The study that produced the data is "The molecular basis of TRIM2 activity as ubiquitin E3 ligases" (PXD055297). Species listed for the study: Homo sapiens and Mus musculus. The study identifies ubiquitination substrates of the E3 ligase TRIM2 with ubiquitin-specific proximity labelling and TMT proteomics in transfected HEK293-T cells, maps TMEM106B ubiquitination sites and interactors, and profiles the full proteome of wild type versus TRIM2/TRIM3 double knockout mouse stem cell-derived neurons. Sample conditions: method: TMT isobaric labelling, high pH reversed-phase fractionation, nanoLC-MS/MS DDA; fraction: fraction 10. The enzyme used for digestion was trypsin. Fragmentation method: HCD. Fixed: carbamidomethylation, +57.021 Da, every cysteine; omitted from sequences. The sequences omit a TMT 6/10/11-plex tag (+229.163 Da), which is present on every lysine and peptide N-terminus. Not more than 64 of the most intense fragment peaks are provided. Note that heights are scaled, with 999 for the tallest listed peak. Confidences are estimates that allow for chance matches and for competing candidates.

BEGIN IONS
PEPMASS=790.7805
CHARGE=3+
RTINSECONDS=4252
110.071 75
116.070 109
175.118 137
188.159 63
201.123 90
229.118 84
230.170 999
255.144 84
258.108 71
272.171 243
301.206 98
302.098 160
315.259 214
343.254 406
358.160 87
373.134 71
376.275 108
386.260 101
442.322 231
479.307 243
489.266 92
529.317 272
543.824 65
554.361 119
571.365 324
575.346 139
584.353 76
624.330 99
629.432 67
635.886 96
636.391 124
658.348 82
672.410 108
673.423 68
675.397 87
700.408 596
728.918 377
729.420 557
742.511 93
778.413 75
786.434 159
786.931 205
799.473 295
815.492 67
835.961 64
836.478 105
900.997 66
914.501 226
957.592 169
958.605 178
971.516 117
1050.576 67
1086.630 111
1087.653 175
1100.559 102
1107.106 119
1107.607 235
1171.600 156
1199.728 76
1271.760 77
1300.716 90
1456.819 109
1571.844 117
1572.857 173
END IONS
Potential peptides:
* LVEEVN[+0.9840]GEALESQLKPR - very strong
Chemical formula: C98[13C]8H178N24[15N]2O34
Calculated mass: 2369.3208 Da
Error: -0.5 ppm
Explained intensity: 73%
Cleavages seen: 15 of 16
Observed mass: 2369.320 Da
Residues whose order the peaks leave open: S12-Q13
Peaks accounted for:
mz,ion
175.12,y1
201.12,internal VE-CO
229.12,internal VE
230.17,whole tag
255.14,y2-NH3
258.11,internal GEA
272.17,y2
302.10,internal N[+0.9840]GE
315.26,a1
343.25,b1
358.16,internal VEE
373.13,internal N[+0.9840]GEA
442.32,b2
479.31,y6^2
543.82,y7^2
571.37,b3
629.43,y3
635.89,y9^2
636.39,y9^2 M+1
672.41,a4
700.41,b4
728.92,y11^2
729.42,y11^2 M+1
742.51,y4
786.43,y12^2
786.93,y12^2 M+1
799.47,b5
835.96,y13^2
914.50,b6
957.59,y6
971.52,b7
1086.63,y7
1100.56,b8
1171.60,b9
1199.73,y8
1456.82,y11
1571.84,y12
1572.86,y12 M+1